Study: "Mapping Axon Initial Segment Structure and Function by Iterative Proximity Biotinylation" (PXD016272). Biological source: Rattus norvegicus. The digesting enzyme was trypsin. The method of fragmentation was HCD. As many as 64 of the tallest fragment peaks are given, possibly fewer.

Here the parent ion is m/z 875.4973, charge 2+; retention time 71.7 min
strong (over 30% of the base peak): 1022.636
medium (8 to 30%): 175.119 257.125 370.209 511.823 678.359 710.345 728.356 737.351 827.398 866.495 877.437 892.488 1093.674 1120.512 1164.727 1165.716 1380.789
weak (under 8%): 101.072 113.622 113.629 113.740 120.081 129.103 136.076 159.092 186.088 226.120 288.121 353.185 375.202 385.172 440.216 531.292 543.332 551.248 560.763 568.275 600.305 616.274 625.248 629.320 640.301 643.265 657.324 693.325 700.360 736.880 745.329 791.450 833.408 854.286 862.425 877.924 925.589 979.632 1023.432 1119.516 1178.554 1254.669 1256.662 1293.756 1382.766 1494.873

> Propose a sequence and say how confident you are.
QGALSEAAPPGTVIALVR
Probability: 0.99

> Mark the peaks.
101.07 a1+, 175.12 y1+, 186.09 b2+, 257.13 b3+, 288.12 SEA internal, 353.19 b4-NH3+, 370.21 b4+, 440.22 b5-NH3+, 511.82 y10++, 568.28 b6-H2O+, 640.30 b7-NH3+, 657.32 b7+, 700.36 a8+, 710.35 b8-H2O+, 728.36 b8+, 866.50 p-H2O++, 925.59 y9+, 1022.64 y10+, 1093.67 y11+, 1293.76 y13+, 1380.79 y14+

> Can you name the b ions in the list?
b2, b3, b4, b7 and b8.